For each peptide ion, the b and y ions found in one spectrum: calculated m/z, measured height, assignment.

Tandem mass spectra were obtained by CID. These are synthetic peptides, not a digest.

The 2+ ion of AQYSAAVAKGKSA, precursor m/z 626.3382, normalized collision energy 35
-----
(200.103, 250) = b2
(305.182, 40) = y3
(362.203, 210) = y4
(363.166, 200) = b3
(366.224, 20) = y8 2+
(401.743, 10) = y9 2+
(445.259, 20) = y10 2+
(445.740, 30) = b9 2+
(450.198, 80) = b4
(474.251, 70) = b10 2+
(490.298, 360) = y5
(521.235, 230) = b5
(526.790, 999) = y11 2+
(538.298, 410) = b11 2+
(561.336, 789) = y6
(581.814, 789) = b12 2+
(590.820, 220) = y12 2+
(592.273, 260) = b6
(660.404, 480) = y7
(691.341, 290) = b7
(731.441, 749) = y8
(762.378, 220) = b8
(802.478, 400) = y9
(889.510, 669) = y10
(890.473, 350) = b9
(947.495, 220) = b10
(1052.573, 679) = y11
(1075.589, 160) = b11
-----

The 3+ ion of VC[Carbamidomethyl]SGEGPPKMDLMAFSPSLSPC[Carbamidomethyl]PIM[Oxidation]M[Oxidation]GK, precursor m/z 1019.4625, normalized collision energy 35
-----
(351.170, 20) = y3
(434.690, 40) = y7 2+
(456.716, 10) = b9 2+
(483.216, 50) = y8 2+
(498.205, 60) = y4
(526.732, 40) = y9 2+
(533.202, 20) = b5
(579.750, 20) = b11 2+
(583.274, 30) = y10 2+
(590.224, 20) = b6
(626.790, 20) = y11 2+
(636.292, 20) = b12 2+
(675.317, 490) = y12 2+
(687.277, 70) = b7
(701.812, 30) = b13 2+
(708.342, 230) = y6
(718.833, 230) = y13 2+
(737.330, 70) = b14 2+
(784.329, 20) = b8
(792.367, 60) = y14 2+
(810.865, 150) = b15 2+
(827.885, 50) = y15 2+
(854.381, 300) = b16 2+
(868.373, 90) = y7
(893.406, 70) = y16 2+
(902.907, 60) = b17 2+
(912.424, 50) = b9
(946.423, 90) = b18 2+
(949.948, 30) = y17 2+
(965.425, 999) = y8
(1002.965, 200) = b19 2+
(1007.461, 140) = y18 2+
(1043.465, 20) = b10
(1046.481, 210) = b20 2+
(1052.457, 609) = y9
(1072.981, 20) = y19 2+
(1095.007, 30) = b21 2+
(1158.492, 40) = b11
(1165.541, 140) = y10
(1175.023, 250) = b22 2+
(1185.555, 30) = y21 2+
(1223.549, 30) = b23 2+
(1234.082, 40) = y22 2+
(1252.573, 80) = y11
(1262.593, 70) = y23 2+
(1271.576, 70) = b12
(1280.091, 90) = b24 2+
(1327.114, 40) = y24 2+
(1349.626, 500) = y12
(1353.609, 80) = b25 2+
(1355.625, 40) = y25 2+
(1399.141, 70) = y26 2+
(1402.616, 60) = b13
(1427.127, 60) = b26 2+
(1436.658, 160) = y13
(1455.637, 50) = b27 2+
(1473.653, 80) = b14
(1583.727, 40) = y14
(1620.722, 120) = b15
(1707.754, 180) = b16
-----

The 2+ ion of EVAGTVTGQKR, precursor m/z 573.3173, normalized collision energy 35
-----
(175.119, 90) = y1
(229.118, 67) = b2
(295.174, 11) = y5 2+
(300.155, 34) = b3
(303.214, 213) = y2
(344.709, 79) = y6 2+
(357.177, 34) = b4
(395.233, 67) = y7 2+
(423.743, 236) = y8 2+
(431.272, 56) = y3
(458.225, 168) = b5
(459.262, 999) = y9 2+
(486.261, 45) = b10 2+
(488.294, 292) = y4
(508.796, 292) = y10 2+
(557.293, 168) = b6
(589.342, 494) = y5
(658.341, 22) = b7
(688.410, 370) = y6
(789.458, 112) = y7
(843.421, 67) = b9
(846.479, 303) = y8
(917.516, 157) = y9
(971.516, 67) = b10
-----

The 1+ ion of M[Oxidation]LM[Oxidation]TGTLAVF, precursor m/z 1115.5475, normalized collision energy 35
-----
(408.162, 37) = b3
(509.210, 37) = b4
(667.279, 55) = b6
(708.393, 55) = y7
(780.363, 148) = b7
(851.400, 314) = b8
(855.428, 37) = y8
(950.469, 999) = b9
-----

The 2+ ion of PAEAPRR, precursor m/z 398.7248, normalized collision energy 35
-----
(169.097, 340) = b2
(175.119, 420) = y1
(250.159, 999) = y4 2+
(298.140, 340) = b3
(311.669, 30) = b6 2+
(314.680, 170) = y5 2+
(331.220, 40) = y2
(350.198, 849) = y6 2+
(369.177, 220) = b4
(428.273, 330) = y3
(466.230, 20) = b5
(499.310, 380) = y4
(622.331, 280) = b6
(628.353, 210) = y5
(699.390, 130) = y6
-----

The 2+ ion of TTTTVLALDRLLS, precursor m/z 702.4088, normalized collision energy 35
-----
(219.134, 40) = y2
(332.218, 10) = y3
(488.319, 30) = y4
(504.266, 20) = b5
(536.803, 280) = b10 2+
(593.346, 649) = b11 2+
(601.361, 10) = y11 2+
(603.346, 90) = y5
(617.350, 20) = b6
(649.888, 999) = b12 2+
(651.885, 10) = y12 2+
(688.388, 30) = b7
(716.430, 60) = y6
(787.467, 60) = y7
(801.472, 30) = b8
(900.551, 100) = y8
(916.499, 20) = b9
(1072.600, 180) = b10
(1185.684, 539) = b11
-----

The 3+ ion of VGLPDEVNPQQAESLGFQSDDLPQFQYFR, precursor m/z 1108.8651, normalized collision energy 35
-----
(322.187, 20) = y2
(485.251, 90) = y3
(493.248, 40) = y7 2+
(549.790, 10) = y8 2+
(611.304, 10) = b6
(613.309, 90) = y4
(708.333, 10) = y11 2+
(710.372, 130) = b7
(760.378, 70) = y5
(772.362, 20) = y12 2+
(824.415, 140) = b8
(845.897, 50) = y13 2+
(874.407, 120) = y14 2+
(888.436, 30) = y6
(921.468, 20) = b9
(930.949, 60) = y15 2+
(974.465, 140) = y16 2+
(985.489, 999) = y7
(1038.987, 40) = y17 2+
(1049.526, 60) = b10
(1074.505, 110) = y18 2+
(1098.573, 60) = y8
(1138.535, 30) = y19 2+
(1177.585, 130) = b11
(1213.600, 70) = y9
(1248.622, 70) = b12
(1251.090, 270) = y21 2+
(1308.112, 80) = y22 2+
(1328.627, 50) = y10
(1357.646, 50) = y23 2+
(1377.664, 140) = b13
(1415.659, 120) = y11
(1464.697, 60) = b14
(1528.207, 20) = y26 2+
(1543.718, 30) = y12
(1577.781, 210) = b15
(1634.802, 20) = b16
(1690.786, 10) = y13
(1747.807, 40) = y14
(1781.870, 40) = b17
(1909.929, 20) = b18
-----